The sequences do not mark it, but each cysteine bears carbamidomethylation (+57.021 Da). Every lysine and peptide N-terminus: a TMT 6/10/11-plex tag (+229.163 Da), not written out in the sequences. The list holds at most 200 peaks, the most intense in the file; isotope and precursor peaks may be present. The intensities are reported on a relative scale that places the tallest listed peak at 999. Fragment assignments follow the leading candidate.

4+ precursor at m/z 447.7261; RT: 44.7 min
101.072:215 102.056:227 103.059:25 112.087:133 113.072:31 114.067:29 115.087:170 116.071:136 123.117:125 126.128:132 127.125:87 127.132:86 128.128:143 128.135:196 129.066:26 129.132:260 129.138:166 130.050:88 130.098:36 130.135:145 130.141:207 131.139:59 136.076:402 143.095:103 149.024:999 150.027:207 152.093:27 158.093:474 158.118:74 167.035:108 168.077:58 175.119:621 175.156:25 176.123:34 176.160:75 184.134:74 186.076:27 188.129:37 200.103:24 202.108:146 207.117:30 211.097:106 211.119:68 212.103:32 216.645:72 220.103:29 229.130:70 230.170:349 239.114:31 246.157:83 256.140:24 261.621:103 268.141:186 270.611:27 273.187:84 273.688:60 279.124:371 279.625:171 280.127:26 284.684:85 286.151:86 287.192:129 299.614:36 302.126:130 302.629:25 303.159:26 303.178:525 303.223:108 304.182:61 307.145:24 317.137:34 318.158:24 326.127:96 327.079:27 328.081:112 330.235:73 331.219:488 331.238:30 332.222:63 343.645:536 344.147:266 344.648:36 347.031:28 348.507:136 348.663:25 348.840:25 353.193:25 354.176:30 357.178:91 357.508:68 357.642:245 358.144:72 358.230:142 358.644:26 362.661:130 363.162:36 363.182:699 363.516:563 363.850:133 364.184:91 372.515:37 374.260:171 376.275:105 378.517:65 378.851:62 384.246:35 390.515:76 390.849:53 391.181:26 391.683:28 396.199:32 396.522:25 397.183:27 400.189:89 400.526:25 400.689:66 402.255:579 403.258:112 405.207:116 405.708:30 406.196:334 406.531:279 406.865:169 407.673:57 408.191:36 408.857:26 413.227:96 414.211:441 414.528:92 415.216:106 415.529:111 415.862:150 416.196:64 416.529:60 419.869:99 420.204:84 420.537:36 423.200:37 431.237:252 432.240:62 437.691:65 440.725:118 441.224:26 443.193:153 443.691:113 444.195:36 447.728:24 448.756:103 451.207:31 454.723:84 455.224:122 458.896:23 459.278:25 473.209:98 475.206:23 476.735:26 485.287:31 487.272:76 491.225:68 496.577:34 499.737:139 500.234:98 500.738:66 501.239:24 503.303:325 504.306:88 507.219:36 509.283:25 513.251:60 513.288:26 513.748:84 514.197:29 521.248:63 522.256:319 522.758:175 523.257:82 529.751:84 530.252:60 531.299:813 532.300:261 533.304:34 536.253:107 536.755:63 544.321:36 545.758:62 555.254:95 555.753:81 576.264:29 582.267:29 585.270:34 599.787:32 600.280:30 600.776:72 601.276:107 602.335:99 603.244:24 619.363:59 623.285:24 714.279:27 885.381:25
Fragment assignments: 101.07 = imm Q, 102.06 = imm E, 103.06 = imm E M+1, 112.09 = imm R-NH3, 126.13 = reporter ion, 127.13 = reporter ion, 127.13 = reporter ion, 128.13 = reporter ion, 128.14 = reporter ion, 129.13 = reporter ion, 129.14 = reporter ion, 130.14 = reporter ion, 130.14 = reporter ion, 131.14 = reporter ion, 136.08 = imm Y, 152.09 = y3++, 158.09 = y1-NH3, 175.12 = y1, 176.12 = y1 M+1, 229.13 = y2-NH3, 230.17 = cleaved tag, 246.16 = y2, 286.15 = y3-NH3, 303.18 = y3, 303.22 = a1, 304.18 = y3 M+1, 331.22 = b1, 332.22 = b1 M+1, 374.26 = a2, 384.25 = b2-H2O, 402.26 = b2, 403.26 = b2 M+1, 413.23 = y4-H2O, 414.21 = y4-NH3, 415.22 = y4-NH3 M+1, 431.24 = y4, 432.24 = y4 M+1, 437.69 = y7++, 447.73 = parent++++, 473.21 = y8++, 503.30 = a3, 504.31 = a3 M+1, 513.29 = b3-H2O, 529.75 = y9++, 530.25 = y9++ M+1, 531.30 = b3, 532.30 = b3 M+1, 533.30 = b3 M+2, 544.32 = y5, 585.27 = y10-NH3++, 602.34 = b4
Peptide: TAEAQLAYELQGAR, carrying a calcium ion in place of two protons (+37.947 Da) at an undetermined site
Est. probability: 90%
Protein's organism: Mus musculus

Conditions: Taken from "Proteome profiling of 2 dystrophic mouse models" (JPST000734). The sample is from Mus musculus. Conditions of this sample: strain: C57BL/6 background; material: tibialis anterior muscle; health: mixed: healthy and Duchenne muscular dystrophy models; multiplexed genotypes: wild type, mdx, mdx52 (3 mice each); fraction: IEF fraction 48. Digestion was done with trypsin. Instrument = Q Exactive; fragmentation = HCD.